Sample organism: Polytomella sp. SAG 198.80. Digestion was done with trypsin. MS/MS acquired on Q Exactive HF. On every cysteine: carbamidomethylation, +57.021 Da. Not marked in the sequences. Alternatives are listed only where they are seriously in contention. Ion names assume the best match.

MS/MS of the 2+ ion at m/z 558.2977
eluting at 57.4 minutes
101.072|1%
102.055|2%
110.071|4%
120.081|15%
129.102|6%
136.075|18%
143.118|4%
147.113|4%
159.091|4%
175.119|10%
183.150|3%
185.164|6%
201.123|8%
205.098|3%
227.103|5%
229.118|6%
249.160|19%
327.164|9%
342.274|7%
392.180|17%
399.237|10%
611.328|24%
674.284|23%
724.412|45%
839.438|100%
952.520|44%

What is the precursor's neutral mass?
Mass (neutral) 1114.581 Da, computed as (m/z − 1.00728) × 2.

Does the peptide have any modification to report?
No modifications to list.

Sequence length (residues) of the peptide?
It contains 9 residues.

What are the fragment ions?
  120.08 F immonium
  136.08 Y immonium
  175.12 y1+
  201.12 internal LD-CO
  229.12 internal LD
  249.16 a2+
  392.18 b3+
  611.33 y5+
  724.41 y6+
  839.44 y7+
  952.52 y8+

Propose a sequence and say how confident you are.
YLDIFAAFR
Estimated probability: 99%

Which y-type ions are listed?
y1, y5, y6, y7 and y8.

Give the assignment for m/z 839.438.
The ion y7+ gives the peak at m/z 839.438; it corresponds to the last 7 residues (DIFAAFR), charge 1+.